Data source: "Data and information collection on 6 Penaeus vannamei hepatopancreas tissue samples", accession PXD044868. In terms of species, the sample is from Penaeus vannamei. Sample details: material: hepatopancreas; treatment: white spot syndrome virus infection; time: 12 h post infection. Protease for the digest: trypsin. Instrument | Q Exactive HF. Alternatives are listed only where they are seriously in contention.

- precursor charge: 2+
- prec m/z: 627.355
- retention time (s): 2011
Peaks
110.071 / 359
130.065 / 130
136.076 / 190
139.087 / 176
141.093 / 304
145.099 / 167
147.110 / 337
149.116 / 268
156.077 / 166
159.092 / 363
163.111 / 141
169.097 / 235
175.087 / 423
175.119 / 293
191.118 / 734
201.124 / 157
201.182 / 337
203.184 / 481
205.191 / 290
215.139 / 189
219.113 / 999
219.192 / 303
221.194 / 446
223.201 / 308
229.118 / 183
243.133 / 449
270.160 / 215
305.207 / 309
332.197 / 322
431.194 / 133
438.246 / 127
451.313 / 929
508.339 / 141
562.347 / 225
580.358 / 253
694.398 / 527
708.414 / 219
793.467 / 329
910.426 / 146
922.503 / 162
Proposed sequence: AFLEVNEK(itraq8)
Estimated confidence: 99%
Other candidates: none found
Modifications: an iTRAQ 8-plex tag on K8; Formula: C50[13C]7H92N13[15N]O17; Matched intensity: 36%; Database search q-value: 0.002; Observed mass: 1252.695 Da; Order taken from the database: A1-F2
Fragment matches: b2 (219.113), y1 (451.313), a2 (191.118), y3 (694.398), y4 (793.467), b3 (332.197), y2 (580.358), y2-18 (562.347), y5 (922.503)